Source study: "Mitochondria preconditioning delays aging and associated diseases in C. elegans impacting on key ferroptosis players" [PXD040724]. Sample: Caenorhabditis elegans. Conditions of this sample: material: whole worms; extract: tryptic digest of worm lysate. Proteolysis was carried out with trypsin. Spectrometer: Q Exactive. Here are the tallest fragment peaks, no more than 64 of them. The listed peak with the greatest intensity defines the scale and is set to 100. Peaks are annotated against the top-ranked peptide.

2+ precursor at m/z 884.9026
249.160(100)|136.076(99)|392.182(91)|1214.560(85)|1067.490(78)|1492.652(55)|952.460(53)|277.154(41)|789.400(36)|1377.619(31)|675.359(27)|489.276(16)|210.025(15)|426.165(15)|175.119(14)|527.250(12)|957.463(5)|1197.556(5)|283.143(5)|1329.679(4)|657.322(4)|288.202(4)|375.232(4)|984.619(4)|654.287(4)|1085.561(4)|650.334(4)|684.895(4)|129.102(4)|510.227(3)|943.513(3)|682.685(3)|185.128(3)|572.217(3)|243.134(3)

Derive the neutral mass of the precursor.
It comes to 1767.791 Da, via (m/z − 1.00728) × 2.

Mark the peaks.
175.119 = y1, 288.202 = y2, 375.232 = y3, 489.276 = y4, 675.359 = y5, 789.400 = y6, 952.460 = y7, 1067.490 = y8, 1214.560 = y9, 1377.619 = y10, 1492.652 = y11, 277.154 = b2, 392.182 = b3, 249.160 = a2, 426.165 = int(DYF), 136.076 = imm. Y

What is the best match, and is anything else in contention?
YLDYFDYNWNSLR, confident, 99%

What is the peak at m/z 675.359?
The ion at m/z 675.359 is y5, corresponding to the last 5 residues (WNSLR), charge 1+.